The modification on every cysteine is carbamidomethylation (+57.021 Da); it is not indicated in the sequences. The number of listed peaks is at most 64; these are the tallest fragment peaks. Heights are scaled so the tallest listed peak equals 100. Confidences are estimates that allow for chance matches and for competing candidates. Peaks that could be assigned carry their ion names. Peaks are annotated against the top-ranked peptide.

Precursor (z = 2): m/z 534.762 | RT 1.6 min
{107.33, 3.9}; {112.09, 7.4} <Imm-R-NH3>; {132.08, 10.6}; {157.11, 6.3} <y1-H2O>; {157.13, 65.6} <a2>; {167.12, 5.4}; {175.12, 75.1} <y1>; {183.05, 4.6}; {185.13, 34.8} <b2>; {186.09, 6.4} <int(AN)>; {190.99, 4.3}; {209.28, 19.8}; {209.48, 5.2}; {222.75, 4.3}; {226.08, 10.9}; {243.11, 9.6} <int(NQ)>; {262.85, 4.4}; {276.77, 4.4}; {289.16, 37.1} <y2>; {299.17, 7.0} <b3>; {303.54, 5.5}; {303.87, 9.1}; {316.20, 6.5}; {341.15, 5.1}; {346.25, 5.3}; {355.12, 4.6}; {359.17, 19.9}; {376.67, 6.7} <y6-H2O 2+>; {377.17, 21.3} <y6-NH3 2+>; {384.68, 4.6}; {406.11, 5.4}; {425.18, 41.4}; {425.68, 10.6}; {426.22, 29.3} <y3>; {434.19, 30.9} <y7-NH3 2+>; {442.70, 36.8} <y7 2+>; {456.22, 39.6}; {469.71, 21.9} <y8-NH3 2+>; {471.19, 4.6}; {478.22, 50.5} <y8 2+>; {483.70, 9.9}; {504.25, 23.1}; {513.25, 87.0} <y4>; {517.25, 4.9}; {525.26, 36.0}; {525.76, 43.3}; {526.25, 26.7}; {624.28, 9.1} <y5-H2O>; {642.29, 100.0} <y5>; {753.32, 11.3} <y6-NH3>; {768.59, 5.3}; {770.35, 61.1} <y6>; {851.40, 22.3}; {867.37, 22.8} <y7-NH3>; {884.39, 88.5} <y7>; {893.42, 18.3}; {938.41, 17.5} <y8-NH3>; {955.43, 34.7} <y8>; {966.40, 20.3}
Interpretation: LANQESHNR (0.99)
Calculated mass: 1067.5108 Da
Intensity explained: 66%
Bond coverage: 8 of 8
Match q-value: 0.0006
Organism: Homo sapiens
Neutral mass: 1067.509 Da
Order taken from the database: none

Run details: The sample is from Homo sapiens. Experimental condition: material: right atrium biopsy; clinical group: mitral valve regurgitation; fraction: 11. The digest was prepared with trypsin. Precursors were fragmented using HCD; instrument: Q Exactive.